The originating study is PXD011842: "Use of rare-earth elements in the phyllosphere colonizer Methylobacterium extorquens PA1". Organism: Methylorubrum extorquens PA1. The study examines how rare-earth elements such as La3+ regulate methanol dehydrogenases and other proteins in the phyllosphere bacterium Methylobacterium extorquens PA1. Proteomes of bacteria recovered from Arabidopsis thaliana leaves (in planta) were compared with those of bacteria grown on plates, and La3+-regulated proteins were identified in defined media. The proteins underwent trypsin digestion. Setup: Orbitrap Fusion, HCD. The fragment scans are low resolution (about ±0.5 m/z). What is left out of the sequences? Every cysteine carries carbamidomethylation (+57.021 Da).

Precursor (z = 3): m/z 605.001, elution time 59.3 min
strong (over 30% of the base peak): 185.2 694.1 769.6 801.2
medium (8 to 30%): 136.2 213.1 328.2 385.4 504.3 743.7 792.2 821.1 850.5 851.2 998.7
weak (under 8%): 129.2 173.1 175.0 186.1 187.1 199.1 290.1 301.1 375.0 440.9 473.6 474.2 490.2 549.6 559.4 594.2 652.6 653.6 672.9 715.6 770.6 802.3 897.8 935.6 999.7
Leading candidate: IVDVCEVTKPISSPIR, 99%
Modified residues: only the fixed ones
Calculated mass: 1811.9815 Da
Intensity explained: 73%
Organism: Methylorubrum extorquens
Marked peaks: y1 = 175.0; a2 = 185.2; b2 = 213.1; b3 = 328.2; y3 = 385.4; y10^2 = 549.6; y5 = 559.4; y12^2 = 694.1; y13^2 = 743.7; y7 = 769.6; y7 isotope = 770.6; y14-H2O^2 = 792.2; y14^2 = 801.2; y15^2 = 850.5; y8 = 897.8; y9 = 998.7; y9 isotope = 999.7